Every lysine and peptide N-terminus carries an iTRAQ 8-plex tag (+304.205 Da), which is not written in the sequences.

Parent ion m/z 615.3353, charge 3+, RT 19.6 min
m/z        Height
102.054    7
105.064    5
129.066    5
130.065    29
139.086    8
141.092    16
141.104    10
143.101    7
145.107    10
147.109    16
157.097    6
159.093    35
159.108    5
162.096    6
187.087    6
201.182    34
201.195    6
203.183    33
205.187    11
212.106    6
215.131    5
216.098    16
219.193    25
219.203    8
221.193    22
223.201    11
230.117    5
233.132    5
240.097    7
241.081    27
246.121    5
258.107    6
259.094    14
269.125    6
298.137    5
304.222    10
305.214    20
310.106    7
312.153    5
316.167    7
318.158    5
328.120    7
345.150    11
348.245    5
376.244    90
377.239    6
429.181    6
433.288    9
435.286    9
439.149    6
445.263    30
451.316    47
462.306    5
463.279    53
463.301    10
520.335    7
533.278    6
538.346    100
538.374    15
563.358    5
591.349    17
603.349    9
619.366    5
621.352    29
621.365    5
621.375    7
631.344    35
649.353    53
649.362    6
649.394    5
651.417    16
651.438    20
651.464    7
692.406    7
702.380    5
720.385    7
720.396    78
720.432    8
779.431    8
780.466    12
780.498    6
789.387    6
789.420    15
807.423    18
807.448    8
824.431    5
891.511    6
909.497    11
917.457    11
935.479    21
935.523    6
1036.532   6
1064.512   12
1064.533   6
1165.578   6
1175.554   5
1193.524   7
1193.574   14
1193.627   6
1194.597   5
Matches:
#1 ASWASQEEISK, 99%
Modified residues: only the fixed ones
Elemental formula: C67[13C]14H130N20[15N]2O26
Calculated monoisotopic mass: 1842.9937 Da
Backbone bonds with an ion: 10 of 10
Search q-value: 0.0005
Taxon: Thermococcus eurythermalis
Measured neutral mass: 1842.984 Da
Labelled peaks:
  451.32 y1
  538.35 y2
  651.44 y3
  780.47 y4
  909.50 y5
  376.24 b1
  463.28 b2
  649.36 b3
  720.40 b4
  807.42 b5
  935.48 b6
  1064.53 b7
  1193.57 b8
  520.34 y2-H2O
  891.51 y5-H2O
  445.26 b2-H2O
  631.34 b3-H2O
  702.38 b4-H2O
  789.42 b5-H2O
  917.46 b6-H2O
  1175.55 b8-H2O
  348.25 a1
  435.29 a2
  621.37 a3
  692.41 a4
  779.43 a5
  1036.53 a7
  1165.58 a8
  216.10 internal-SQ
  230.12 internal-QE-CO
  240.10 internal-QE-H2O
  241.08 internal-EE-H2O
  258.11 internal-QE
  259.09 internal-EE
  345.15 internal-SWA
  102.05 Imm-E
  159.09 Imm-W
  305.21 whole tag
  1194.60 b8 isotope

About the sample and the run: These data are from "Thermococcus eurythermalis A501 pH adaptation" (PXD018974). The sample derives from Thermococcus eurythermalis. The proteome of the piezophilic hyperthermophilic archaeon Thermococcus eurythermalis A501 was profiled to study cross-stress adaptation. This dataset covers pH adaptation: cells grown at low pH (pH 4) or high pH (pH 9), compared with optimal conditions (85°C, pH 7, 2.3% NaCl), with four replicate cultures per condition quantified by 8-plex iTRAQ. The sample: strain: A501; material: cells; medium: Thermococcales rich medium; time: mid-exponential phase; mixed conditions: pH 4, pH 7 (control), pH 9; genome: CP008887-CP008888. Digestion of the proteins employed trypsin. MS instrument: TripleTOF 5600.